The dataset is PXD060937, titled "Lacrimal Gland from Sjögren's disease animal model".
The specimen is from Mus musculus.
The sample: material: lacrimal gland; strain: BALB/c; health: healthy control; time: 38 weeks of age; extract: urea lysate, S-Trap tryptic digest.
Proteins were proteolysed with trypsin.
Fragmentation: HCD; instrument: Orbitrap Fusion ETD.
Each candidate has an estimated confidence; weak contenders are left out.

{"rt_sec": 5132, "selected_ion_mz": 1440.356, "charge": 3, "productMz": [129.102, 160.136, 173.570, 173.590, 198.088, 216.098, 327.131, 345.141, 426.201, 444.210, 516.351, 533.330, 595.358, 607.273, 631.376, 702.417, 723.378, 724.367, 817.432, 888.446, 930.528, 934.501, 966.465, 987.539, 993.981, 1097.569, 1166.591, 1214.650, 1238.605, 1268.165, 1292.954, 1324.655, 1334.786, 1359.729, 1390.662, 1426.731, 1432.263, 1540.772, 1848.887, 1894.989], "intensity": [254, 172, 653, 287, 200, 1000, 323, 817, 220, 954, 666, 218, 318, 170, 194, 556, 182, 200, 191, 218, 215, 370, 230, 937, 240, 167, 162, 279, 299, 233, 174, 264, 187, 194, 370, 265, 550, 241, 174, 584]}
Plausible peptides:
- NTEVYPILSSALHDPQYFEQPDSFNPDHFLDAN(+0.98)GALKK (0.90)
PTMs: deamidation on N33 | Intensity explained: 49% | Bond coverage: 13 of 37 | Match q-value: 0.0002 | Neutral mass: 4318.046 Da
Assignments: 516.35: y5 | 631.38: y6 | 702.42: y7 | 817.43: y8 | 930.53: y9 | 1214.65: y11 | 1426.73: y13 | 993.98: y18(2+) | 216.10: b2 | 345.14: b3 | 444.21: b4 | 607.27: b5 | 1540.77: b14 | 129.10: y1-H2O | 198.09: b2-H2O | 327.13: b3-H2O | 426.20: b4-H2O